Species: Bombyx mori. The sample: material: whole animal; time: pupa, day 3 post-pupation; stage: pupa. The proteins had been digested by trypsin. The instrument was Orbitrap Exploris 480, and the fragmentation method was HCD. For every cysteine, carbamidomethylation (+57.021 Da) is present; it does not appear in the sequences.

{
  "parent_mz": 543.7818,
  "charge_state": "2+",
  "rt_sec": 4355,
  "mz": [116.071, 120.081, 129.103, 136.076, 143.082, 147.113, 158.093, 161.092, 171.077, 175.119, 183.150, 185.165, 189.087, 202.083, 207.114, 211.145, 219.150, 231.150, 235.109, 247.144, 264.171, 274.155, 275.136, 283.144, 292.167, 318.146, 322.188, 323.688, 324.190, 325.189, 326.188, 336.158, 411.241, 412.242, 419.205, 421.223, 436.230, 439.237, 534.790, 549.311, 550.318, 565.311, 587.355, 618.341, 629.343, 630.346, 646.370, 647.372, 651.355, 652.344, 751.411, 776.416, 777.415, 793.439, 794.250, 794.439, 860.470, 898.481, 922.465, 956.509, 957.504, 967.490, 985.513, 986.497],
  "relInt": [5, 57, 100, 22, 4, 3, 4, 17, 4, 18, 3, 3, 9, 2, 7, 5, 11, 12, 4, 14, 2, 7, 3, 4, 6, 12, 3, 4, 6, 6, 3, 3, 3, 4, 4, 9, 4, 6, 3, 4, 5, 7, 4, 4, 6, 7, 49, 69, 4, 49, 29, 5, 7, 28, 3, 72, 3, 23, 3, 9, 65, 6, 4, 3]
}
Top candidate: TSFVSNYLR [very high]
Theoretical neutral mass: 1085.5506 Da | Precursor error: -1.4 ppm | Cleavages seen: 6 of 8 | Observed mass: 1085.549 Da | Order not fixed by the main ion series: N6-L8
What each peak is: 120.081 [imm F]; 136.076 [imm Y]; 158.093 [y1-NH3]; 161.092 [a2]; 171.077 [b2-H2O]; 175.119 [y1]; 189.087 [b2]; 318.146 [b3-H2O]; 336.158 [b3]; 565.311 [y4]; 652.344 [y5]; 751.411 [y6]; 898.481 [y7]; 985.513 [y8]
Another precursor seems to contribute: KYFPLNFR, charge 2, m/z 542.80; its peaks: 292.167 [b2]; 322.188 [y2]; 436.230 [y3]; 439.237 [b3]; 646.370 [y5]; 793.439 [y6]; 956.509 [y7]